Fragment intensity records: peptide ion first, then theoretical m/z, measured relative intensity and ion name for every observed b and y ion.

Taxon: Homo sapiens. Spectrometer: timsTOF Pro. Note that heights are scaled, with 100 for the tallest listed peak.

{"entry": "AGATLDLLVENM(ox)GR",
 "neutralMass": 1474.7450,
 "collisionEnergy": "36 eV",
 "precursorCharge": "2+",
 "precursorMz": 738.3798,
 "mz_values": [301.151, 493.219, 529.262, 622.261, 642.346, 721.330, 834.414, 947.498, 1062.525, 1175.609],
 "intensity_values": [63, 46, 66, 67, 100, 49, 62, 43, 30, 27],
 "annotation": ["b(4)", "y(4)", "b(6)", "y(5)", "b(7)", "y(6)", "y(7)", "y(8)", "y(9)", "y(10)"]}

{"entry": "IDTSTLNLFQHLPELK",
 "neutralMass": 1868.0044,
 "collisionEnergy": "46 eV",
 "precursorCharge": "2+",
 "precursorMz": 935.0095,
 "mz_values": [330.166, 486.292, 599.376, 736.435, 745.373, 858.457, 864.494, 1011.562, 1124.646, 1238.689, 1270.643, 1351.773, 1383.727],
 "intensity_values": [67, 100, 46, 46, 71, 44, 46, 50, 61, 35, 23, 37, 47],
 "annotation": ["b(3)", "y(4)", "y(5)", "y(6)", "b(7)", "b(8)", "y(7)", "y(8)", "y(9)", "y(10)", "b(11)", "y(11)", "b(12)"]}

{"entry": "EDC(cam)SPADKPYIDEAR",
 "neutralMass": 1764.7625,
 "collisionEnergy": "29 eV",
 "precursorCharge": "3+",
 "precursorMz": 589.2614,
 "mz_values": [375.199, 490.226, 553.777, 589.192, 603.310, 637.822, 681.338, 761.354, 766.373, 818.867, 863.426, 991.521, 1106.548],
 "intensity_values": [54, 52, 53, 39, 59, 68, 84, 54, 50, 46, 100, 16, 39],
 "annotation": ["y(3)", "y(4)", "y(9)^2+", "b(5)", "y(5)", "y(11)^2+", "y(12)^2+", "y(13)^2+", "y(6)", "y(14)^2+", "y(7)", "y(8)", "y(9)"]}

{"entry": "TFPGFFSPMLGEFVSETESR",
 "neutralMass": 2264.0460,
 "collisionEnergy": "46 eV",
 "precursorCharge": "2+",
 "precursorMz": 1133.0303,
 "mz_values": [262.151, 391.194, 403.198, 492.241, 550.266, 621.284, 697.334, 708.316, 784.366, 807.384, 881.419, 954.453, 1012.460, 1083.495, 1125.544, 1140.517, 1182.565, 1253.601, 1311.608, 1384.641, 1458.676, 1481.694, 1557.745, 1568.726],
 "intensity_values": [30, 14, 37, 45, 42, 74, 50, 69, 71, 40, 60, 75, 63, 34, 41, 53, 68, 36, 21, 22, 20, 100, 17, 35],
 "annotation": ["y(2)", "y(3)", "b(4)", "y(4)", "b(5)", "y(5)", "b(6)", "y(6)", "b(7)", "y(7)", "b(8)", "y(8)", "b(9)", "y(9)", "b(10)", "y(10)", "b(11)", "y(11)", "b(12)", "y(12)", "b(13)", "y(13)", "b(14)", "y(14)"]}

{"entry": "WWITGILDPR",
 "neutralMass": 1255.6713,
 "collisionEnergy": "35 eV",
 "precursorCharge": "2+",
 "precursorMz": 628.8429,
 "mz_values": [272.172, 373.166, 500.283, 613.367, 670.388, 771.436, 884.520],
 "intensity_values": [51, 46, 41, 43, 39, 100, 45],
 "annotation": ["y(2)", "b(2)", "y(4)", "y(5)", "y(6)", "y(7)", "y(8)"]}

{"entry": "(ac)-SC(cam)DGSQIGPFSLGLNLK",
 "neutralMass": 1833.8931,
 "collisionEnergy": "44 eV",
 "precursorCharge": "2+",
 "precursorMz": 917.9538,
 "mz_values": [374.240, 487.324, 544.345, 988.583, 1348.584],
 "intensity_values": [87, 45, 13, 100, 23],
 "annotation": ["y(3)", "y(4)", "y(5)", "y(9)", "b(13)"]}

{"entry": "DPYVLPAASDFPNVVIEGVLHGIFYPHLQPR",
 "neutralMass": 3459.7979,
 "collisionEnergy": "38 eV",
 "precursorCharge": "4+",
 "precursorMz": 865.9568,
 "mz_values": [376.150, 475.219, 588.303, 682.865, 739.407, 747.426, 817.452, 827.430, 881.973, 910.489, 938.515, 1029.489, 1094.605, 1143.131, 1317.695, 1364.722],
 "intensity_values": [90, 56, 57, 93, 64, 33, 93, 36, 67, 71, 57, 19, 100, 18, 32, 59],
 "annotation": ["b(3)", "b(4)", "b(5)", "y(11)^2+", "y(12)^2+", "y(6)", "y(14)^2+", "b(8)", "y(15)^2+", "y(7)", "y(16)^2+", "b(10)", "y(19)^2+", "y(20)^2+", "y(23)^2+", "y(11)"]}

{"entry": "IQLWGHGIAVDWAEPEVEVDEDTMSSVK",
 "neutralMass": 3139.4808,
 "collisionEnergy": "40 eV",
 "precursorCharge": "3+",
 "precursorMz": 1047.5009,
 "mz_values": [242.150, 355.234, 652.333, 669.808, 724.378, 782.856, 788.899, 847.377, 905.499, 951.481, 1033.449, 1065.536, 1075.605, 1110.498, 1239.541, 1564.705, 1576.791],
 "intensity_values": [69, 65, 100, 70, 80, 79, 58, 94, 32, 93, 47, 32, 64, 35, 61, 36, 61],
 "annotation": ["b(2)", "b(3)", "y(6)", "y(12)^2+", "b(13)^2+", "y(14)^2+", "b(14)^2+", "y(15)^2+", "b(8)", "b(17)^2+", "y(18)^2+", "b(19)^2+", "b(10)", "y(10)", "y(11)", "y(14)", "b(14)"]}

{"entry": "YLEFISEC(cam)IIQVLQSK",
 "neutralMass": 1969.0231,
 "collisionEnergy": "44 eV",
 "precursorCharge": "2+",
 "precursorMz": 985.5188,
 "mz_values": [277.155, 362.203, 406.197, 475.287, 553.266, 574.356, 666.350, 702.414, 753.382, 815.499, 882.424, 1042.455, 1088.613, 1155.539, 1217.656, 1268.623, 1304.688, 1417.772],
 "intensity_values": [92, 79, 64, 36, 52, 83, 89, 52, 92, 19, 50, 21, 46, 61, 9, 40, 100, 61],
 "annotation": ["b(2)", "y(3)", "b(3)", "y(4)", "b(4)", "y(5)", "b(5)", "y(6)", "b(6)", "y(7)", "b(7)", "b(8)", "y(9)", "b(9)", "y(10)", "b(10)", "y(11)", "y(12)"]}

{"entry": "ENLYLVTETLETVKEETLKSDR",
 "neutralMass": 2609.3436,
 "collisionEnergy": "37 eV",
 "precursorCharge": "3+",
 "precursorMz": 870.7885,
 "mz_values": [244.093, 357.177, 505.273, 520.240, 633.324, 653.354, 719.405, 824.941, 881.959, 889.463, 939.986, 977.490, 989.521, 1046.063, 1105.585, 1127.594, 1184.136, 1434.743],
 "intensity_values": [36, 24, 35, 38, 16, 28, 18, 48, 27, 29, 100, 26, 46, 66, 11, 44, 20, 16],
 "annotation": ["b(2)", "b(3)", "y(4)", "b(4)", "b(5)", "y(11)^2+", "y(6)", "y(14)^2+", "b(15)^2+", "y(15)^2+", "y(16)^2+", "y(8)", "y(17)^2+", "y(18)^2+", "y(9)", "y(19)^2+", "y(20)^2+", "y(12)"]}

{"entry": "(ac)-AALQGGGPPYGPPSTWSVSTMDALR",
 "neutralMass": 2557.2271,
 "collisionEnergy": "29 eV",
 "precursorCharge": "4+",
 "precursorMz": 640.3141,
 "mz_values": [605.308, 791.405, 1011.489, 1067.007, 1131.036, 1187.578],
 "intensity_values": [96, 85, 100, 69, 65, 38],
 "annotation": ["y(5)", "b(9)", "b(11)", "y(21)^2+", "y(22)^2+", "y(23)^2+"]}

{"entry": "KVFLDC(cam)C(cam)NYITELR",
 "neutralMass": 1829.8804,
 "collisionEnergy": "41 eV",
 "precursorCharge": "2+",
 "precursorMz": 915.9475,
 "mz_values": [375.239, 488.323, 518.293, 603.350, 631.377, 763.381, 908.484, 923.411, 1068.514, 1228.545, 1313.602, 1343.572, 1456.656, 1543.692, 1603.724],
 "intensity_values": [66, 51, 61, 61, 54, 37, 35, 82, 38, 68, 62, 29, 36, 45, 100],
 "annotation": ["b(3)", "b(4)", "y(4)", "b(5)", "y(5)", "b(6)", "y(7)", "b(7)", "y(8)", "y(9)", "b(10)", "y(10)", "y(11)", "b(12)", "y(12)"]}